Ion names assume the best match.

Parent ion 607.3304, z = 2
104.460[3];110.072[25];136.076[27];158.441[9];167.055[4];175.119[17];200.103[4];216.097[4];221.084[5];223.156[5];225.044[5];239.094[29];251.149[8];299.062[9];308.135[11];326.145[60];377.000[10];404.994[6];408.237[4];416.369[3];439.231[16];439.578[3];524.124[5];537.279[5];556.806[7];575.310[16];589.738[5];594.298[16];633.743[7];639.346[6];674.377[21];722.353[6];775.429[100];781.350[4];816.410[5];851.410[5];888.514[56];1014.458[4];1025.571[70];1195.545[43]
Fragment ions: 175.119 y1 +R, 575.310 y5, 674.377 y6 +V, 775.429 y7 +T, 888.514 y8 +I, 1025.571 y9 +H, 556.806 y10^2 +S, 326.145 b3 +TSH, 439.231 b4 +I, 639.346 b6 +TV, 308.135 b3-H2O, 223.156 HI-CO internal, 251.149 HI internal, 110.072 imm H
Best hit: TSHITVVVSDR, firm, 99%
Formula: C51H88N16O18; Mass error: -0.0 ppm; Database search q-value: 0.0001; Neutral mass: 1212.646 Da; Residues whose order the peaks leave open: V7-D10

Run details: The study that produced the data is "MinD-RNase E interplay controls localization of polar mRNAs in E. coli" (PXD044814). Source species: Escherichia coli. Recorded for this sample: strain: chi1488 (minicell-producing); material: minicells (cell poles); extract: anti-GFP pull-down of MS2-GFP-bound RNA, on-bead tryptic digest. The proteins underwent trypsin digestion. These spectra were measured on Q Exactive Plus. The software merged each recognised isotope cluster into one peak at charge 1.